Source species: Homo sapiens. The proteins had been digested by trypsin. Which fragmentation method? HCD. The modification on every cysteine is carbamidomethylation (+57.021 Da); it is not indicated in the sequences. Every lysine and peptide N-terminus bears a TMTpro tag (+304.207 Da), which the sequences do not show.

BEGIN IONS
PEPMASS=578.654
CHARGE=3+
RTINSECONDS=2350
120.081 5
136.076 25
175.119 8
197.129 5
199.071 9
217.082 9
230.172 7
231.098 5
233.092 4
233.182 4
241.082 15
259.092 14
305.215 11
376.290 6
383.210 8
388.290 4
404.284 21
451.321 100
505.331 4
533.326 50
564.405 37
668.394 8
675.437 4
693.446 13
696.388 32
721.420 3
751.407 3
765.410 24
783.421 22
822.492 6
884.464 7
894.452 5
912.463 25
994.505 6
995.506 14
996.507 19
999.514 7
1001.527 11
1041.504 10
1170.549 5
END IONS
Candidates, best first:
1) VEYSEEELK	very strong, 99%
Modifications: only the fixed ones
Theoretical neutral mass: 1732.9380 Da
Matched intensity: 81%
Backbone bonds with an ion: 8 of 8
Organism: Homo sapiens
Neutral mass: 1732.940 Da
Order not fixed by the main ion series: none
Ion assignments:
ion	m/z
y1	451.321
y2	564.405
y3	693.446
y4	822.492
b1	404.284
b2	533.326
b3	696.388
b4	783.421
b5	912.463
b6	1041.504
b7	1170.549
y3-H2O	675.437
b4-H2O	765.410
b5-H2O	894.452
a1	376.290
a2	505.331
a3	668.394
a5	884.464
int(SE-H2O)	199.071
int(SE)	217.082
int(EE-CO)	231.098
int(EE-H2O)	241.082
int(EE)	259.092
imm. Y	136.076
tag ion	305.215